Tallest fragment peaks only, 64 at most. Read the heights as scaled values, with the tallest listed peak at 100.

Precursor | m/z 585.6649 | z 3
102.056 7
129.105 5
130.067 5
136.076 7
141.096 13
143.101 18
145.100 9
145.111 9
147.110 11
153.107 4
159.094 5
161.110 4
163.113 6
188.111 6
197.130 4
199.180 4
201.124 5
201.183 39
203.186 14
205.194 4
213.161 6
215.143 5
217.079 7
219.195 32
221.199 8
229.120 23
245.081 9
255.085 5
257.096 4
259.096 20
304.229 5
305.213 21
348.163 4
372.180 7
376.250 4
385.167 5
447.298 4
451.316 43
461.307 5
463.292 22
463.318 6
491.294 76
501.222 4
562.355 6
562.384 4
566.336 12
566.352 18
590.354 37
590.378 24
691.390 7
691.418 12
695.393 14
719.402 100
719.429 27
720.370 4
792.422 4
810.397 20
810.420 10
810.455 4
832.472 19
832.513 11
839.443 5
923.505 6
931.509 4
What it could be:
#1 [iTRAQ8plex]-WVEILDEDK[iTRAQ8plex] (firm, 99%)
Molecular formula: C66[13C]14H127N17[15N]2O24
Matched intensity: 50%
Bond coverage: 8 of 8
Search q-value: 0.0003
Measured neutral mass: 1753.973 Da
Fragment assignments: 102.06: Imm-E, 159.09: Imm-W, 201.12: internal-VE-CO, 229.12: internal-VE, 305.21: tag ion, 451.32: y1, 463.29: a1, 491.29: b1, 562.36: a2, 566.35: y2, 590.35: b2, 691.42: a3, 695.39: y3, 719.40: b3, 810.42: y4, 832.47: b4, 923.51: y5

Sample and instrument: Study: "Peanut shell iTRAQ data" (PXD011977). Source species: Arachis hypogaea. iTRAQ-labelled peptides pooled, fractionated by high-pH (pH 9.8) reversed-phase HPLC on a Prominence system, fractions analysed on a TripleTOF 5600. Digestion was done with trypsin. Spectra were acquired on TripleTOF 5600.